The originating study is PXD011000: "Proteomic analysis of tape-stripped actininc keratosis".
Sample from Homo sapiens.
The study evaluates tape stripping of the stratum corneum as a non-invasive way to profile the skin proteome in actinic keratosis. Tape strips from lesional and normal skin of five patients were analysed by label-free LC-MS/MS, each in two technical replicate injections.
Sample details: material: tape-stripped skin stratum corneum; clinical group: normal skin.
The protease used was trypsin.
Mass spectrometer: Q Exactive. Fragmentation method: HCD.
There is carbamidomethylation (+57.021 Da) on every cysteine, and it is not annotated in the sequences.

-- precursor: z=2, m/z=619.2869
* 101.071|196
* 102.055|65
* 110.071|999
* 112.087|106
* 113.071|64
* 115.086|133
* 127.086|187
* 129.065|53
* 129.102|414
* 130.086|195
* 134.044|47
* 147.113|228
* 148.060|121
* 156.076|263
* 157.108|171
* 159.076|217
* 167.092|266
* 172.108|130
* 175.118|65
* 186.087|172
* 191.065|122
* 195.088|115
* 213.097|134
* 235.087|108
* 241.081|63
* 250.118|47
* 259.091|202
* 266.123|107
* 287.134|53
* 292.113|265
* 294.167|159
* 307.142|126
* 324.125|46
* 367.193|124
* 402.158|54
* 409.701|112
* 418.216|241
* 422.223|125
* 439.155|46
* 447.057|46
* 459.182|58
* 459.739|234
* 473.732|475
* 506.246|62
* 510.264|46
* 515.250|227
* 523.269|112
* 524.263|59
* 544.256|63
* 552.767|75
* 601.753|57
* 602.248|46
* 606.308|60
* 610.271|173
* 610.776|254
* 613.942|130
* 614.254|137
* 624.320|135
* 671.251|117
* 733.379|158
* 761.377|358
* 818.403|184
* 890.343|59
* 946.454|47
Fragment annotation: 134.044 is y1; 191.065 is y2; 292.113 is y3; 614.254 is y6; 294.167 is b2; 422.223 is b3; 523.269 is b4; 624.320 is b5; 761.377 is b6; 818.403 is b7; 409.701 is b7^2; 946.454 is b8; 473.732 is b8^2; 552.767 is b10^2; 402.158 is y4-H2O; 459.182 is y5-H2O; 506.246 is b4-NH3; 606.308 is b5-H2O; 515.250 is b9-H2O^2; 544.256 is b10-NH3^2; 733.379 is a6; 610.776 is p-NH3^2; 159.076 is TG internal; 167.092 is HG-CO internal; 186.087 is GQ internal; 195.088 is HG internal; 266.123 is HQ internal; 287.134 is GQT internal; 101.071 is imm. Q; 110.071 is imm. H; 112.087 is imm. R-NH3
Proposed sequence: RHQTTHGQTGD [very strong, 99%]
Mods: none
Bonds covered: 9 of 10
Species: Homo sapiens
Neutral mass: 1236.559 Da